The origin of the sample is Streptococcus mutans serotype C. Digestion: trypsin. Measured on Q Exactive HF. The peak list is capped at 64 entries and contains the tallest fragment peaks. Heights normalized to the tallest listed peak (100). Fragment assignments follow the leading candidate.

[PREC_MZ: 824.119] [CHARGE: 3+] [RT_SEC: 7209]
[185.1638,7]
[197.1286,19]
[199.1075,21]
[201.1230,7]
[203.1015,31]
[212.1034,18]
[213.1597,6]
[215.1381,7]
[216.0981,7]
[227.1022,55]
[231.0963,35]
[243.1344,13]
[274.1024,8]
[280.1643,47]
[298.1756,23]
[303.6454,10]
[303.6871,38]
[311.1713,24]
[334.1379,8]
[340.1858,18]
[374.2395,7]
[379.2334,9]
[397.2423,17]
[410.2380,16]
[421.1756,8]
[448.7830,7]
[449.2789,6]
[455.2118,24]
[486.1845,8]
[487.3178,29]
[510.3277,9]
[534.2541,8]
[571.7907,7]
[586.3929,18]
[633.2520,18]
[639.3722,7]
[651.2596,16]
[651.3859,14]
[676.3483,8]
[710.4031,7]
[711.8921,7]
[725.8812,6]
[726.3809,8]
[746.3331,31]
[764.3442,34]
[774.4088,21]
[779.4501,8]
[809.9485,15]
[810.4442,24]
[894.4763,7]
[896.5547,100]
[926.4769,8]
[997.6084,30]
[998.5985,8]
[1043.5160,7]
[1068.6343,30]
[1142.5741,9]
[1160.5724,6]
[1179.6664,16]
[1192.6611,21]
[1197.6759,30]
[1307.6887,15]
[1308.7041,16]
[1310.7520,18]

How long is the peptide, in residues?
Number of residues: 23.

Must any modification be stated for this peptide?
No, none.

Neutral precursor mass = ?
Mass (neutral) 2469.335 Da, computed as (m/z − 1.00728) × 3.

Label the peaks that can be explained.
185.1638 is int. VI-CO, 197.1286 is int. PV, 199.1075 is int. TP, 201.1230 is int. VT, 203.1015 is a2, 212.1034 is int. PN, 213.1597 is int. VI, 215.1381 is int. IE-CO, 231.0963 is b2, 243.1344 is int. IE, 274.1024 is int. ESG, 280.1643 is int. PVT-H2O, 298.1756 is int. PVT, 311.1713 is int. PNV, 334.1379 is int. GEF, 374.2395 is y3, 397.2423 is int. PVTV, 410.2380 is int. PNVV, 448.7830 is y8²⁺, 486.1845 is b5-H2O, 487.3178 is y4, 510.3277 is int. PVTVI, 586.3929 is y5, 633.2520 is b6-H2O, 639.3722 is int. PVTVIE, 651.2596 is b6, 746.3331 is b7-H2O, 764.3442 is b7, 896.5547 is y8, 997.6084 is y9, 1043.5160 is b10-H2O, 1068.6343 is y10, 1142.5741 is b11-H2O, 1160.5724 is b11, 1179.6664 is y11-H2O, 1197.6759 is y11, 1310.7520 is y12

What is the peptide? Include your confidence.
TESGEFIPVTVIEATPNVVLQVK (prob. 0.99)

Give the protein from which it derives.
Large ribosomal subunit protein uL3 (rplC, Q8DS16), residues 17 to 39.